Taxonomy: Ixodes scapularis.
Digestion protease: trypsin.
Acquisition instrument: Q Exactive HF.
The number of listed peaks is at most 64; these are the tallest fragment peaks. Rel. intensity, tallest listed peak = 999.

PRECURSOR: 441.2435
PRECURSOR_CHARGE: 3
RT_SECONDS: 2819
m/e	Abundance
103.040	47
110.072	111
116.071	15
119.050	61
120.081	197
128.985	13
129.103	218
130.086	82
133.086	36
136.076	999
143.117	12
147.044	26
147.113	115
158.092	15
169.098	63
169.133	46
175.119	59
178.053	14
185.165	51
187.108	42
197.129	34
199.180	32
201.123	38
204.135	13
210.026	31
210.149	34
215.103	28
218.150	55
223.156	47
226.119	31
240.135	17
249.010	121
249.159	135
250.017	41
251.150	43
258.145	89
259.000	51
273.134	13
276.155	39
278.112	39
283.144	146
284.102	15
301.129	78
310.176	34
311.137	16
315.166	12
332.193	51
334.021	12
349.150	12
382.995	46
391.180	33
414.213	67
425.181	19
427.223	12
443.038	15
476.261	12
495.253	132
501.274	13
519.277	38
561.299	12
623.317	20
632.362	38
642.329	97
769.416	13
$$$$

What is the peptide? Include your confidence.
  YIIYHIKDEK	confident

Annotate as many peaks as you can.
Imm-H = 110.072, y1-H2O = 129.103, y1-NH3 = 130.086, Imm-Y = 136.076, y1 = 147.113, internal HI-CO = 223.156, a2 = 249.159, internal HI = 251.150, y2-H2O = 258.145, internal YH-CO = 273.134, y2 = 276.155, internal YH = 301.129, y3 = 391.180, internal IYH = 414.213, y4 = 519.277, y5 = 632.362, y6 = 769.416